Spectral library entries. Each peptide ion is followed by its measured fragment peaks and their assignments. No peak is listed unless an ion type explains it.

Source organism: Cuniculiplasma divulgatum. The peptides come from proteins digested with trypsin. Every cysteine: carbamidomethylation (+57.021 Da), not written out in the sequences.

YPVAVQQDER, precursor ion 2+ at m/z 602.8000
136.073 8 imm. Y
233.126 2 a2+
261.121 2 b2+
431.221 1 b4+
521.269 4 y9++
675.312 4 y5+
845.416 13 y7+
901.438 1 b8+
944.487 5 y8+
1041.542 1 y9+
1204.599 100 p+
Assignment confidence: very strong, 99%

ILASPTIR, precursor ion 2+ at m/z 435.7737
199.178 22 a2+
227.173 13 b2+
271.172 3 y2-NH3+
288.201 5 y2+
298.211 2 b3+
469.273 4 y4-NH3+
486.301 10 y4+
573.335 21 y5+
626.364 2 y6-H2O+
644.374 100 y6+
757.457 32 y7+
870.538 25 p+
Assignment confidence: very strong, 99%